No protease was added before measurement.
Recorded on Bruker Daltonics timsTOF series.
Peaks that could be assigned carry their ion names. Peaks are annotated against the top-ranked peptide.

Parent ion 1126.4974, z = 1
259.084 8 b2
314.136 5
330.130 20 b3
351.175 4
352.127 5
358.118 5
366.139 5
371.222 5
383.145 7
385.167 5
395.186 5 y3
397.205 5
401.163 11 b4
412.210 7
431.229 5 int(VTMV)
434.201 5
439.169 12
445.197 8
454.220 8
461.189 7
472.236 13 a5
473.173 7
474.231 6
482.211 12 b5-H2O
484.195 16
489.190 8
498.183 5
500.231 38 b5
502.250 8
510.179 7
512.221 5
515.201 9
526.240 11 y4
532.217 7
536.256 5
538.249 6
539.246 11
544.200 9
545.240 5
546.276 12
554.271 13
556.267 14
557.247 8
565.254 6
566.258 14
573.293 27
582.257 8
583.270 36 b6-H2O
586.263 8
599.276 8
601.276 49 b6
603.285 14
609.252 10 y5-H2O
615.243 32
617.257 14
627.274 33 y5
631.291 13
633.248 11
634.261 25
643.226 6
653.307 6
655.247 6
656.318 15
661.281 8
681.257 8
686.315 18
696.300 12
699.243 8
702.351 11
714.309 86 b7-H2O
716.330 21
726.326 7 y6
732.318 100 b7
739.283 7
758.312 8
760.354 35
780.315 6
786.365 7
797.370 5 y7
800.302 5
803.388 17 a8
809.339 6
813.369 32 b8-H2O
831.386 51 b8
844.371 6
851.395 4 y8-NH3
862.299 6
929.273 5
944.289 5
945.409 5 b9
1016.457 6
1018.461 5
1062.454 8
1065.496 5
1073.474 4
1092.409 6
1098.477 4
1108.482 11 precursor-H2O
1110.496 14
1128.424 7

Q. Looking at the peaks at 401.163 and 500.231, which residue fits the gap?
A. Observed 99.068, residue mass 99.068, matched to valine (V).

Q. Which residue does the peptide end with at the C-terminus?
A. Tyrosine (Y)

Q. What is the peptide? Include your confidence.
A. EEAAVTMVNY 0.99

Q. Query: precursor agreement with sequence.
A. The theoretical m/z is 1126.5085, which gives an error of -9.9 ppm.